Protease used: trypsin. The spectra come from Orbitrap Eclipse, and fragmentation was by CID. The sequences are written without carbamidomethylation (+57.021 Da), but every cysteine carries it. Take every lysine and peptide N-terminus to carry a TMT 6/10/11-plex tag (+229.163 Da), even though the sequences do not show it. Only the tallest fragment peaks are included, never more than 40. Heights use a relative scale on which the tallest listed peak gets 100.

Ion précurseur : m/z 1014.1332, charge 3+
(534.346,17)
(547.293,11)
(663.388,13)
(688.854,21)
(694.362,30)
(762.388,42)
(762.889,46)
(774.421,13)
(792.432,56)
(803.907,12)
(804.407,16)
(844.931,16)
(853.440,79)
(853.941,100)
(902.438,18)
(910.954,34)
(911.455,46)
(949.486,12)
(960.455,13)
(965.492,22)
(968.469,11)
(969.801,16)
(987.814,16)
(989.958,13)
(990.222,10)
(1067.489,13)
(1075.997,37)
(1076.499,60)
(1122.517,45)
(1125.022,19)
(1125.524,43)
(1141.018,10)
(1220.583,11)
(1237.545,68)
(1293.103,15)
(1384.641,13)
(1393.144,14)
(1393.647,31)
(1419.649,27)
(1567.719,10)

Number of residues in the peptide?
The peptide has 22 residues.

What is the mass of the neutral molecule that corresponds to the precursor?
Result 3039.378 Da; calc: (m/z − 1.00728) × 3.

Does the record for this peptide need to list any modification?
Yes, it bears phosphorylation on T11.

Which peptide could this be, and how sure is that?
ESTFPSEDDVT(+79.97)FRQNADEEGTK, very strong, 99%

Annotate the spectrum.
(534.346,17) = y3+
(547.293,11) = b3+
(663.388,13) = y4+
(688.854,21) = y10++
(694.362,30) = b4+
(762.388,42) = y11++
(762.889,46) = y11++ 13C
(774.421,13) = y5-H2O+
(792.432,56) = y5+
(803.907,12) = y12-H3PO4++
(804.407,16) = y12-H3PO4++ 13C
(844.931,16) = ?
(853.440,79) = y13-H3PO4++
(853.941,100) = y13-H3PO4++ 13C
(902.438,18) = y13++
(910.954,34) = y14-H3PO4++
(911.455,46) = y14-H3PO4++ 13C
(949.486,12) = ?
(960.455,13) = ?
(965.492,22) = ?
(968.469,11) = y15-H3PO4++
(969.801,16) = ?
(987.814,16) = ?
(989.958,13) = ?
(990.222,10) = ?
(1067.489,13) = ?
(1075.997,37) = b17-H3PO4++
(1076.499,60) = y17-H3PO4++
(1122.517,45) = b8+
(1125.022,19) = y18-H3PO4++
(1125.524,43) = y18-H3PO4++ 13C
(1141.018,10) = ?
(1220.583,11) = ?
(1237.545,68) = b9+
(1293.103,15) = ?
(1384.641,13) = ?
(1393.144,14) = ?
(1393.647,31) = ?
(1419.649,27) = b11-H3PO4+
(1567.719,10) = ?

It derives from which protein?
EF-hand calcium-binding domain-containing protein, putative (PF3D7_1025000, Q8IJF4), residues 247 to 268.

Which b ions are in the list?
b3, b4, b8 and b9.